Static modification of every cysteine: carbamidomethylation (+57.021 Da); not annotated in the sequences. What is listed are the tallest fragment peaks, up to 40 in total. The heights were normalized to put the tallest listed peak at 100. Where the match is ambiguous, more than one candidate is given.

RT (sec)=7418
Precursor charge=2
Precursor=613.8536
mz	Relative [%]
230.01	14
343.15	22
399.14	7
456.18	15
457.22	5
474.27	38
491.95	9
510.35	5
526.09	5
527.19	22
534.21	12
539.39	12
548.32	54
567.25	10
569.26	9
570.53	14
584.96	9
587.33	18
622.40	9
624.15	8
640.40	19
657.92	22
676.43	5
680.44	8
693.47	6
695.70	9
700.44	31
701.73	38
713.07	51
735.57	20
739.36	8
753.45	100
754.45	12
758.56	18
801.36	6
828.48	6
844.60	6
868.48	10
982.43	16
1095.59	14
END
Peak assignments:
y4 474.27
y5 +I 587.33
y6 +L 700.44
y7 +Q 828.48
b3 +(ac)-DKI 399.14
b4 +Q 527.19
b5 +L 640.40
b6 +I 753.45
b7 +D 868.48
b8 +N 982.43
b8++ 491.95
b9 +L 1095.59
b9++ 548.32
y4-H2O 456.18
y5-H2O 569.26
b4-NH3 510.35
b5-H2O 622.40
b6 isotope 754.45
Possible sequences:
* (ac)-DKIQLIDNLL (85%)
Modifications: acetylation on the N-terminus
Calculated mass: 1225.6918 Da
Error: +0.7 ppm
Backbone bonds with an ion: 7 of 9
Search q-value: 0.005
From protein: Phosphoglycerate kinase (pgk1, O60101)
Position in protein: 216-225
Species: Schizosaccharomyces pombe
Residues the ladder does not order: D1-I3

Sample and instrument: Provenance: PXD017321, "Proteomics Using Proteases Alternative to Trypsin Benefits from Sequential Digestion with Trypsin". Organism(s): Schizosaccharomyces pombe OY26. Experimental condition: strain: oy26; material: whole cell lysate; extract: in-gel digest with AspN. Protease for the digest: Asp-N. For these measurements the instrument was LTQ Orbitrap Elite and fragmentation was done by CID. Low-resolution MS/MS; allow 0.5 m/z on fragment masses.